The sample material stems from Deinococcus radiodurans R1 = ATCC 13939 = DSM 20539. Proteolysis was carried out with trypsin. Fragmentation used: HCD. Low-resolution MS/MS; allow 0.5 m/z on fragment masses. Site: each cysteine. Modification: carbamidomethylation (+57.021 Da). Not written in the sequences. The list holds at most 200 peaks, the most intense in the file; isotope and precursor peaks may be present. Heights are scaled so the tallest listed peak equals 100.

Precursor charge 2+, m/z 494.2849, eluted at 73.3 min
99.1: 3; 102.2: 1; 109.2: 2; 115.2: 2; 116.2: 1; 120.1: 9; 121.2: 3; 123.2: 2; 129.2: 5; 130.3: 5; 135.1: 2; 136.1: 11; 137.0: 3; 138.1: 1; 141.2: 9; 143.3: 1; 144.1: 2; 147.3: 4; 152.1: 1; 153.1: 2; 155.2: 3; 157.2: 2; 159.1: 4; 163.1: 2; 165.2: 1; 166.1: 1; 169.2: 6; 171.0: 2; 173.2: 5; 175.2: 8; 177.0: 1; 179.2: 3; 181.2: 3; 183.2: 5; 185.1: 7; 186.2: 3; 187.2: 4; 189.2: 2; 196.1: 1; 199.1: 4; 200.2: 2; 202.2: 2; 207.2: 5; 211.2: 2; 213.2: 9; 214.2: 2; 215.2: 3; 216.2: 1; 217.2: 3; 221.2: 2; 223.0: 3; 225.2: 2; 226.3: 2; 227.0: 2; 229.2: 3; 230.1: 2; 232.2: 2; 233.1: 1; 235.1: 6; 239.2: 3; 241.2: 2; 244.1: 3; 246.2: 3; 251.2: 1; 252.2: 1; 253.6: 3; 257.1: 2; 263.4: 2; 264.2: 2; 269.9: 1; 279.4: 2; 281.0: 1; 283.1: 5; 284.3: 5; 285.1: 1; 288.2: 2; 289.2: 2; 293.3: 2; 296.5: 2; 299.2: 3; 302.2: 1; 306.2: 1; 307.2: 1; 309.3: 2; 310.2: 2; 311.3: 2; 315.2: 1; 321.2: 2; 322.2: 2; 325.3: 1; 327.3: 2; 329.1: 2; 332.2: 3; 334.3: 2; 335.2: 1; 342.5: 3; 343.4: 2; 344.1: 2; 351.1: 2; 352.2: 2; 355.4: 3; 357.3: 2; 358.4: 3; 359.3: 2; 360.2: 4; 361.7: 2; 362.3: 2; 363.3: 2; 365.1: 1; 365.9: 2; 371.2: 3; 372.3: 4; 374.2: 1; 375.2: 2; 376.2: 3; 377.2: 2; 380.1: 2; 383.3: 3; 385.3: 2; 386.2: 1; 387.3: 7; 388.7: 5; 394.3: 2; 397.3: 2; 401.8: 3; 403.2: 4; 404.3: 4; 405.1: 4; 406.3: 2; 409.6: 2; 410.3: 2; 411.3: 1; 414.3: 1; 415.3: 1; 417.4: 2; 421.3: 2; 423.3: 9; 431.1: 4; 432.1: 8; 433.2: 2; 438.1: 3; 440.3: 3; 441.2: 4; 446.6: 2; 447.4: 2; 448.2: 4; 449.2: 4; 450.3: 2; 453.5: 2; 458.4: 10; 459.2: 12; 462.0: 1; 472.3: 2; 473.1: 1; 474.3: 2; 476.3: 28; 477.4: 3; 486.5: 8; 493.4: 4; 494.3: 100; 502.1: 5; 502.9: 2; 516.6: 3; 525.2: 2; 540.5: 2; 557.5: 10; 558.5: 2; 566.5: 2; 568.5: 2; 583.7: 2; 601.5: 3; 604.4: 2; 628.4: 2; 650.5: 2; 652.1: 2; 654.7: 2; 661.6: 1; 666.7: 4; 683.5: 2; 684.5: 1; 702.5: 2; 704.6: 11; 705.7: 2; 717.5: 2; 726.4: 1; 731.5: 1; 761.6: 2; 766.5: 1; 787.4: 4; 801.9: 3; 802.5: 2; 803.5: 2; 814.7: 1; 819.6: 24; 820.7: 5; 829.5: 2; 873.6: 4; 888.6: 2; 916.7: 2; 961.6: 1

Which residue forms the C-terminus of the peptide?
Arginine, written R.

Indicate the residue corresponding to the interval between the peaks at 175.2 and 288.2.
With a residue mass of 113.1, leucine or isoleucine (L/I) matches the gap of 113.0.

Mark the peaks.
| m/z | ion |
|---|---|
| 175.2 | y1+ |
| 288.2 | y2+ |
| 387.3 | y3+ |
| 486.5 | y4+ |
| 557.5 | y5+ |
| 704.6 | y6+ |
| 819.6 | y7+ |
| 916.7 | y8+ |
| 459.2 | y8++ |
| 169.2 | b2+ |
| 601.5 | b6+ |
| 540.5 | y5-NH3+ |
| 141.2 | a2+ |
| 120.1 | immonium F |
| 558.5 | y5+ isotope |
| 705.7 | y6+ isotope |
| 820.7 | y7+ isotope |

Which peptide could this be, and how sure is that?
APDFAVVLR
Est. probability: 0.99
Lower-ranked matches: n/a

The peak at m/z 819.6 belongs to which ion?
m/z 819.6 = y7+; the last 7 residues (DFAVVLR), charge 1+.

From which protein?
Ribosomal RNA large subunit methyltransferase DR_0049 (DR_0049, Q9RYA1), residues 160 to 168.